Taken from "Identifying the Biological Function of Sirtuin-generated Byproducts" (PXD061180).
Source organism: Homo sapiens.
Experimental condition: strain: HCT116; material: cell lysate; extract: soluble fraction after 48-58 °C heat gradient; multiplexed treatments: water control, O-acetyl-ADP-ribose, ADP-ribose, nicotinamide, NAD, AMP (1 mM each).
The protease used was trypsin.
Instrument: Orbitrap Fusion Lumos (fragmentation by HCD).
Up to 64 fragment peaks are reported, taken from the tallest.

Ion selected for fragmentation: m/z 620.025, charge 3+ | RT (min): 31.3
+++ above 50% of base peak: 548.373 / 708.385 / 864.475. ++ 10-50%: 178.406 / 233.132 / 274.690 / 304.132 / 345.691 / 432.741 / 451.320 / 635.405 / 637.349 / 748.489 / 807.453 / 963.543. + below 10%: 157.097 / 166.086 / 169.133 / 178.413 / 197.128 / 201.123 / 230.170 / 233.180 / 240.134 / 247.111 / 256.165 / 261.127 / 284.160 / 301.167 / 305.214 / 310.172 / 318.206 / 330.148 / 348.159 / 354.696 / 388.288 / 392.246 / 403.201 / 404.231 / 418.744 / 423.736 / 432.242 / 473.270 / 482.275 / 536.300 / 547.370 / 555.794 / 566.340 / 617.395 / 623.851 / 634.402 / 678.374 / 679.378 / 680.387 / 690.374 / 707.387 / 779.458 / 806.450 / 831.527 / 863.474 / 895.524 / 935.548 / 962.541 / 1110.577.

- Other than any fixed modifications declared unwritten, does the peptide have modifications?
  Yes. To report: a TMTpro tag on the N-terminus, oxidation on M9 and a TMTpro tag on K13.

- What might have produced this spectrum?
  (+304.21)-SGSTAVGVM(+15.99)ISPK(+304.21)
Match confidence: 0.99

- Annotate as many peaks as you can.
  548.373 [y2] | 864.475 [b7] | 708.385 [b5] | 635.405 [y3] | 807.453 [b6] | 451.320 [y1] | 963.543 [b8] | 748.489 [y4] | 274.690 [y2²⁺] | 304.132 [GVM(+15.99) internal] | 637.349 [b4] | 233.132 [M(+15.99)I-CO internal] | 348.159 [M(+15.99)IS internal] | 261.127 [M(+15.99)I internal] | 680.387 [a5] | 895.524 [y5] | 1110.577 [b9] | 305.214 [cleaved tag] | 617.395 [y3-H2O] | 690.374 [b5-H2O] | 831.527 [y5-CH4SO] | 157.097 [VG internal] | 318.206 [y3²⁺] | 536.300 [b3] | 403.201 [VGVM(+15.99) internal] | 247.111 [VM(+15.99) internal] | 935.548 [a8] | 779.458 [a6] | 392.246 [b1] | 256.165 [VGV internal] | 201.123 [IS internal] | 330.148 [M(+15.99)IS-H2O internal]